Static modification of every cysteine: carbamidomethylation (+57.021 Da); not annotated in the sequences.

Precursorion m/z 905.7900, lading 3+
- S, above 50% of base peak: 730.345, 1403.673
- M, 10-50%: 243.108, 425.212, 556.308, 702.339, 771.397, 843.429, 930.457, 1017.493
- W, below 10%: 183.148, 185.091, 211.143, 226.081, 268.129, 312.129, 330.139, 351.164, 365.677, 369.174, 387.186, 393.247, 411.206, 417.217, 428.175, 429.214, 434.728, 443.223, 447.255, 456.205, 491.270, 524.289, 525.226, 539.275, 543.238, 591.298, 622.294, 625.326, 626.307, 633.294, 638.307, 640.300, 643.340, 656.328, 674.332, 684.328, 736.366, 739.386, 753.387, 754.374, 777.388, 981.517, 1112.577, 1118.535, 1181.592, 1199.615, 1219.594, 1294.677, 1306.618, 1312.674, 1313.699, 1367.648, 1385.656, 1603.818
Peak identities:
417.217: y4
633.294: y6 +SE
730.345: y7 +P
365.677: y7^2+
843.429: y8 +L
930.457: y9 +S
1017.493: y10 +S
1118.535: y11 +T
1219.594: y12 +T
1306.618: y13 +S
1403.673: y14 +P
702.339: y14^2+
243.108: b2 +NQ
330.139: b3 +S
443.223: b4 +L
556.308: b5 +L
643.340: b6 +S
771.397: b7 +Q
1112.577: b10 +PLM
1199.615: b11 +S
1385.656: y14-H2O
226.081: b2-NH3
312.129: b3-H2O
425.212: b4-H2O
539.275: b5-NH3
625.326: b6-H2O
626.307: b6-NH3
753.387: b7-H2O
754.374: b7-NH3
1181.592: b11-H2O
1294.677: b12-H2O
183.148: internal PL-CO
185.091: internal PS
211.143: internal PL
387.186: internal PSTT
428.175: internal PSEN
429.214: internal PLMS
ID: NQSLLSQPLMSIPSTTSSLPSENAGR [99%]
Calculated monoisotopic mass: 2714.3545 Da | Precursor mass error: -2.3 ppm | Matched intensity: 79% | Protein match: Double-stranded RNA-binding protein Staufen homolog 1 (STAU1, O95793) | Protein positions: 24-49

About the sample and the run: The material is from Homo sapiens. Enzymatic digestion was performed using trypsin. Fragmentation by HCD.